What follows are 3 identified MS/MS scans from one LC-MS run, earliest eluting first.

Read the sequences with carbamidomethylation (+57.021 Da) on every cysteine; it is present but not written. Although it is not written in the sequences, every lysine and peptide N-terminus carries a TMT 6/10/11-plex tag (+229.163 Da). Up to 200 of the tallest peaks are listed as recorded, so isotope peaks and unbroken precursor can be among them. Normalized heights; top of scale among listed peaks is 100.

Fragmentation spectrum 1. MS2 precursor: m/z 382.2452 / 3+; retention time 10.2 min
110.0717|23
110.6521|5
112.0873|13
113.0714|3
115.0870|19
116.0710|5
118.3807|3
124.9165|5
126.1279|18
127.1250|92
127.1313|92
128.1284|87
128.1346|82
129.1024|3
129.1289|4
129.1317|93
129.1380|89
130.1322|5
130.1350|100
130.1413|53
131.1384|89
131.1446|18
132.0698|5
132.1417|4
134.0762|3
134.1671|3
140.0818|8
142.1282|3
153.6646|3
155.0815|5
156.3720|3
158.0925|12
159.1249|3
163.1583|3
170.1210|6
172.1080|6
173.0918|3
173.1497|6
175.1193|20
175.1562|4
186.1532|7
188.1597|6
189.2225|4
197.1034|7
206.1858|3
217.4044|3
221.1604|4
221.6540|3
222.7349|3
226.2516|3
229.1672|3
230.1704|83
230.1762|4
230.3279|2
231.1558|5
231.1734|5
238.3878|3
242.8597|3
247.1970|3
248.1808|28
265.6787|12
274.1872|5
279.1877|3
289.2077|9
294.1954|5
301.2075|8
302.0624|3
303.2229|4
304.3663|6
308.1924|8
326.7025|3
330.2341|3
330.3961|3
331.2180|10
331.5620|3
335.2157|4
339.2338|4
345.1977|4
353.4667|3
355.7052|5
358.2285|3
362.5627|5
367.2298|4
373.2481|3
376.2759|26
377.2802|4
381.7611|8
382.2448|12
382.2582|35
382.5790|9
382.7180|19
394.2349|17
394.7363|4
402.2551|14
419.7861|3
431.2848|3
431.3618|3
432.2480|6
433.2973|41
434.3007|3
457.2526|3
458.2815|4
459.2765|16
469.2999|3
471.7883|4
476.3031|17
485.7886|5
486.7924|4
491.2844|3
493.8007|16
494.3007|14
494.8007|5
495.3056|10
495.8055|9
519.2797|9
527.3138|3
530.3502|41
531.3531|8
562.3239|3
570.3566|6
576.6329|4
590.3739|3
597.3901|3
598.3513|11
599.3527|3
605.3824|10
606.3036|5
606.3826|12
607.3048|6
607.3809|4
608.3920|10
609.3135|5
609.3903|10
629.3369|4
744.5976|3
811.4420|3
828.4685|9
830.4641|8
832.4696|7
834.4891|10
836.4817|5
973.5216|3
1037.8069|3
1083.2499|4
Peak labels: y1 at 376.2759 | y2 at 433.2973 | y3 at 530.3502 | y3²⁺ at 265.6787 | b1 at 331.2180 | b2 at 402.2551 | b3 at 459.2765 | b4²⁺ at 308.1924 | y4-NH3²⁺ at 335.2157 | b4-NH3 at 598.3513 | a1 at 303.2229 | a3 at 431.2848 | parent³⁺ at 382.2448 | imm R-NH3 at 112.0873 | intact tag at 230.1704 | reporter ion at 126.1279 | reporter ion at 127.1250 | reporter ion at 127.1313 | reporter ion at 128.1284 | reporter ion at 128.1346 | reporter ion at 129.1289 | reporter ion at 129.1317 | reporter ion at 129.1380 | reporter ion at 130.1322 | reporter ion at 130.1350 | reporter ion at 130.1413 | reporter ion at 131.1384 | reporter ion at 131.1446 | reporter ion 13C at 132.1417 | y1 13C at 377.2802 | parent³⁺ 13C at 382.5790 | y2 13C at 434.3007 | y3 13C at 531.3531 | b4-NH3 13C at 599.3527
Putative peptide: TAGRPGK - almost certain
Elemental formula: C44[13C]8H91N13[15N]2O13
Calculated monoisotopic mass: 1143.7130 Da
Cleavages seen: 6 of 6
Protein: Transcriptional repressor p66-beta (GATAD2B, Q8WXI9)
Neutral mass: 1143.714 Da
Order taken from the database: none

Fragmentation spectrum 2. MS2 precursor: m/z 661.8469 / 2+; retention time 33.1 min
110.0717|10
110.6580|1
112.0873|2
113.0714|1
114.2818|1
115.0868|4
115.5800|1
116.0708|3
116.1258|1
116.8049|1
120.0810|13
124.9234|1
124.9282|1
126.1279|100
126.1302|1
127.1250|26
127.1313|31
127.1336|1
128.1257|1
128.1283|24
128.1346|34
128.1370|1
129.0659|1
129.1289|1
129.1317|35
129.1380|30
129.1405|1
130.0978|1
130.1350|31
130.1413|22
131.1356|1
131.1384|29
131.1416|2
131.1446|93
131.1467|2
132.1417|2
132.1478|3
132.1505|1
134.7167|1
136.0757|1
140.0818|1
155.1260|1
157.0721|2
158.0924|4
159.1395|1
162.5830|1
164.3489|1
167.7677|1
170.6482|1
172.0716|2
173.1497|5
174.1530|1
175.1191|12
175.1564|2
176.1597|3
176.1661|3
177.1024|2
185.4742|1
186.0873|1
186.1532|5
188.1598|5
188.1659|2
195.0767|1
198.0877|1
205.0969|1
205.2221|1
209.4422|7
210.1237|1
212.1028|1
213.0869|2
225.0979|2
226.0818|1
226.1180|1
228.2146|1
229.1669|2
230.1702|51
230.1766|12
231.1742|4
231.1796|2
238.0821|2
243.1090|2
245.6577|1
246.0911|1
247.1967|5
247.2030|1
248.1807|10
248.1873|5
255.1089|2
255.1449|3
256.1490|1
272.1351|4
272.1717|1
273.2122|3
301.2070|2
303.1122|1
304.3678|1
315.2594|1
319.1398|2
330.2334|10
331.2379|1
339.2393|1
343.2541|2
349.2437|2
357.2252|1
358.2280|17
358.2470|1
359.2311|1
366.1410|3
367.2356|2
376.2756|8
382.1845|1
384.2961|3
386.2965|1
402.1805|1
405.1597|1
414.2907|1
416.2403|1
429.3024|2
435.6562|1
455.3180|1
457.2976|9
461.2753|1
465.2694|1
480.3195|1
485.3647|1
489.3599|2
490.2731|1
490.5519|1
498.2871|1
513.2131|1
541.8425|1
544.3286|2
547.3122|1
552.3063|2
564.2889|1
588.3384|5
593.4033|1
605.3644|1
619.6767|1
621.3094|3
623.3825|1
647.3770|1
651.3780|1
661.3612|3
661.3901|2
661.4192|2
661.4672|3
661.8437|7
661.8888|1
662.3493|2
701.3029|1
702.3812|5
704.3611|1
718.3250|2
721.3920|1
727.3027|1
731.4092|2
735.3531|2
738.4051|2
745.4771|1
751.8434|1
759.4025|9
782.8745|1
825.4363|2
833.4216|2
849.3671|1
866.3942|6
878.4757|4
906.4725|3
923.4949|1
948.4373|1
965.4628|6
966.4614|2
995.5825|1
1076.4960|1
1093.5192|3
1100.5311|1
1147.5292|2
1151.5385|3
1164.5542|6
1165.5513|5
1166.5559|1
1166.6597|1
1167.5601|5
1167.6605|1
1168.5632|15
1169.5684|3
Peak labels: y1 at 175.1191 | y4 at 564.2889 | y5 at 621.3094 | y6 at 735.3531 | y7 at 866.3942 | y8 at 965.4628 | b1 at 358.2280 | b2 at 457.2976 | b3 at 588.3384 | b4 at 702.3812 | b5 at 759.4025 | b6 at 906.4725 | y1-NH3 at 158.0924 | y2-NH3 at 272.1351 | y6-NH3 at 718.3250 | y7-NH3 at 849.3671 | y8-NH3 at 948.4373 | a1 at 330.2334 | a2 at 429.3024 | a5 at 731.4092 | a6 at 878.4757 | parent²⁺ at 661.8437 | int MNG at 303.1122 | int NGF at 319.1398 | int VMNG at 402.1805 | imm R-NH3 at 112.0873 | imm F at 120.0810 | intact tag at 230.1702 | reporter ion at 126.1279 | reporter ion at 126.1302 | reporter ion at 127.1250 | reporter ion at 127.1313 | reporter ion at 127.1336 | reporter ion at 128.1257 | reporter ion at 128.1283 | reporter ion at 128.1346 | reporter ion at 128.1370 | reporter ion at 129.1289 | reporter ion at 129.1317 | reporter ion at 129.1380 | reporter ion at 129.1405 | reporter ion at 130.1350 | reporter ion at 130.1413 | reporter ion at 131.1356 | reporter ion at 131.1384 | reporter ion at 131.1416 | reporter ion at 131.1446 | reporter ion at 131.1467 | reporter ion 13C at 132.1478 | intact tag 13C at 231.1742 | a1 13C at 331.2379 | b1 13C at 359.2311 | parent²⁺ 13C at 662.3493 | y8 13C at 966.4614
Putative peptide: QVMNGFQNR - almost certain
Elemental formula: C53[13C]4H92N17[15N]O16S
Calculated monoisotopic mass: 1321.6764 Da
Cleavages seen: 7 of 8
Protein: Procathepsin L (CTSL, P07711)
Neutral mass: 1321.679 Da
Order taken from the database: Q7-N8

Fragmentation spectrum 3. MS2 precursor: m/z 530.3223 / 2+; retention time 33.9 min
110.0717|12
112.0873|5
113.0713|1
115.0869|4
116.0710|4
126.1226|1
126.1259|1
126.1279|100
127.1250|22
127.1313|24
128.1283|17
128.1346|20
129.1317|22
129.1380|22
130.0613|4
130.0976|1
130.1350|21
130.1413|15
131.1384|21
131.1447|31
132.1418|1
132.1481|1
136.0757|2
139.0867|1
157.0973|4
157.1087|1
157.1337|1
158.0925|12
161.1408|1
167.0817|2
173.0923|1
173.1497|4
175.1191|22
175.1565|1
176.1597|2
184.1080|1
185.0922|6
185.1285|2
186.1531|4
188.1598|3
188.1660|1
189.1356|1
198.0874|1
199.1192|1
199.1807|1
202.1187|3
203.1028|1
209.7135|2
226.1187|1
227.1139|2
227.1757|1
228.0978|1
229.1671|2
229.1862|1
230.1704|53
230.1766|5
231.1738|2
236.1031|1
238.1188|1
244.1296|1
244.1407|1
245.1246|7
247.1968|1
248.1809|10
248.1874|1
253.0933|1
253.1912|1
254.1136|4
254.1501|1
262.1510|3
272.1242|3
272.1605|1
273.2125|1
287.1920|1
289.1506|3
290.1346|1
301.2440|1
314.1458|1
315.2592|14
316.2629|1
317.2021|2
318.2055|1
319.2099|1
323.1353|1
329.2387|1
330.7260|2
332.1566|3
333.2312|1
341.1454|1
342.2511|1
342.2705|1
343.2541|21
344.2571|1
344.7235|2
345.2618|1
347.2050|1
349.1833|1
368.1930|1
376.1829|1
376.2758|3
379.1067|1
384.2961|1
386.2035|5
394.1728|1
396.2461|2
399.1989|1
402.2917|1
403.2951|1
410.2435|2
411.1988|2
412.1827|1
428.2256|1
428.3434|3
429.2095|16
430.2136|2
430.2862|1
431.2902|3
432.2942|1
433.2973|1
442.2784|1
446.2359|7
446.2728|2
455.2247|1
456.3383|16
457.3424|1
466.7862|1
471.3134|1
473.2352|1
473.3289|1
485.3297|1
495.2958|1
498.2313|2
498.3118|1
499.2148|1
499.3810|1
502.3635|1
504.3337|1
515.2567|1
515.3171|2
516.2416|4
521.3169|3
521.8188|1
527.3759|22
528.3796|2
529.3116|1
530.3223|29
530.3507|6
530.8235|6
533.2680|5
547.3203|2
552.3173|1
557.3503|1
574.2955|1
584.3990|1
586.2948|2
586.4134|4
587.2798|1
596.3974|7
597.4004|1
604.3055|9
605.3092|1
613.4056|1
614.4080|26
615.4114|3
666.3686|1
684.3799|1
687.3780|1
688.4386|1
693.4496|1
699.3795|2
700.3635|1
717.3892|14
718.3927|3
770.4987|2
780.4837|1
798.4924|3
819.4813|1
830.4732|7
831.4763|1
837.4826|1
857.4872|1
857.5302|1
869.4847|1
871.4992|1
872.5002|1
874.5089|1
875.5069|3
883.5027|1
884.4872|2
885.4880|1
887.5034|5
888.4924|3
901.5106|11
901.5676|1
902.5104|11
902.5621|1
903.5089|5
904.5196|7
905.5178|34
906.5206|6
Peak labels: y1 at 175.1191 | y2 at 262.1510 | y3 at 349.1833 | y4 at 446.2359 | y5 at 533.2680 | y6 at 604.3055 | y7 at 717.3892 | b1 at 343.2541 | b2 at 456.3383 | b3 at 527.3759 | b4 at 614.4080 | b6 at 798.4924 | y1-H2O at 157.1087 | y1-NH3 at 158.0925 | y2-H2O at 244.1407 | y2-NH3 at 245.1246 | y3-NH3 at 332.1566 | y4-H2O at 428.2256 | y4-NH3 at 429.2095 | y5-H2O at 515.2567 | y5-NH3 at 516.2416 | y6-H2O at 586.2948 | y6-NH3 at 587.2798 | y7-H2O at 699.3795 | y7-NH3 at 700.3635 | b4-H2O at 596.3974 | b5-H2O at 693.4496 | b6-H2O at 780.4837 | a1 at 315.2592 | a2 at 428.3434 | a3 at 499.3810 | a4 at 586.4134 | a6 at 770.4987 | parent-H2O²⁺ at 521.3169 | parent²⁺ at 530.3223 | int SP-CO at 157.0973 | int LA-CO at 157.1337 | int SP-H2O at 167.0817 | int SP at 185.0922 | int LA at 185.1285 | int SPS-H2O at 254.1136 | int LAS-H2O at 254.1501 | int SPS at 272.1242 | int LAS at 272.1605 | imm R-NH3 at 112.0873 | intact tag at 230.1704 | reporter ion at 126.1226 | reporter ion at 126.1259 | reporter ion at 126.1279 | reporter ion at 127.1250 | reporter ion at 127.1313 | reporter ion at 128.1283 | reporter ion at 128.1346 | reporter ion at 129.1317 | reporter ion at 129.1380 | reporter ion at 130.1350 | reporter ion at 130.1413 | reporter ion at 131.1384 | reporter ion at 131.1447 | reporter ion 13C at 132.1418 | reporter ion 13C at 132.1481 | intact tag 13C at 231.1738 | a1 13C at 316.2629 | b1 13C at 344.2571 | y4-NH3 13C at 430.2136 | b2 13C at 457.3424 | parent-H2O²⁺ 13C at 521.8188 | b3 13C at 528.3796 | parent²⁺ 13C at 530.8235 | b4-H2O 13C at 597.4004 | y6 13C at 605.3092 | b4 13C at 615.4114 | y7 13C at 718.3927
Putative peptide: LLASPSSR - almost certain
Elemental formula: C43[13C]4H83N12[15N]O14
Calculated monoisotopic mass: 1058.6287 Da
Cleavages seen: 7 of 7
Protein: Condensin complex subunit 2 (NCAPH, Q15003)
Neutral mass: 1058.630 Da
Order taken from the database: none

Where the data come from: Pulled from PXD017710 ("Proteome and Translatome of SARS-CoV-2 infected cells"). Sample source (organism): Homo sapiens. Methanol/chloroform precipitation, urea lysis, LysC/trypsin digestion, C18 SepPak desalting, TMT labelling, pooling, high-pH reversed-phase fractionation (8 fractions); Q Exactive HF. Conditions of this sample: run type: fraction series; material: cells; fraction: 6. Protein cleavage by trypsin. Peptides were fragmented with HCD and the spectra were recorded on Q Exactive HF.